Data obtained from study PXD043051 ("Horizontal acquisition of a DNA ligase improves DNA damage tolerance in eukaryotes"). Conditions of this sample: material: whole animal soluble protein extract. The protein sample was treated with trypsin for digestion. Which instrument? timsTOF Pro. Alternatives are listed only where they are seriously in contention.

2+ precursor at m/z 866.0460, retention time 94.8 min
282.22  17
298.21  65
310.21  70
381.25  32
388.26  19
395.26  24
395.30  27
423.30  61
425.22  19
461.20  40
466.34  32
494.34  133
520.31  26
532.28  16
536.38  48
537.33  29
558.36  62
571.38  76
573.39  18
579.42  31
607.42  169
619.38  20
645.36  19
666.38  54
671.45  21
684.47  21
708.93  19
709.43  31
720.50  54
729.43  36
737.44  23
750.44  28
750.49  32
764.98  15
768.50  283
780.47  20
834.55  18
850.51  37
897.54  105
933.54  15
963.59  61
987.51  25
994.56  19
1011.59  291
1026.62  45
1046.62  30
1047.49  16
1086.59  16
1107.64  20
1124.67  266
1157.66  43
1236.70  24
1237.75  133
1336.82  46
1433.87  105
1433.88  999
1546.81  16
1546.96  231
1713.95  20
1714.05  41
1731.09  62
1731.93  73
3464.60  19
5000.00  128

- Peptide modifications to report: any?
  No, none.

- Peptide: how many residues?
  Residues: 16.

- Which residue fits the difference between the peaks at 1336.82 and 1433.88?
  The step is 97.06; proline (P) has residue mass 97.05 and matches it.

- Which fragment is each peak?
    388.26 y3
  558.36 y5
  671.45 y6
  768.50 y7
  897.54 y8
  1011.59 y9
  1124.67 y10
  1237.75 y11
  619.38 y11^2
  1336.82 y12
  1433.88 y13
  1546.96 y14
  298.21 b3
  395.26 b4
  494.34 b5
  607.42 b6
  720.50 b7
  834.55 b8
  963.59 b9
  994.56 y9-NH3
  1107.64 y10-NH3
  708.93 y13-NH3^2
  764.98 y14-H2O^2
  466.34 a5
  579.42 a6
  1731.09 precursor
  310.21 LPV internal
  381.25 ALPV internal
  423.30 LPVI internal
  666.38 PVILNE internal
  709.43 y13-NH3^2+i

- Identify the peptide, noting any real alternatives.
  IALPVILNEPLGLLQK
Confidence: almost certain

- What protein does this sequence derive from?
  Pleckstrin homology domain-containing protein (KXQ929_LOCUS21800, A0A819GLW6, Adineta steineri), residues 485 to 500; number of other genes with the same peptide: 5.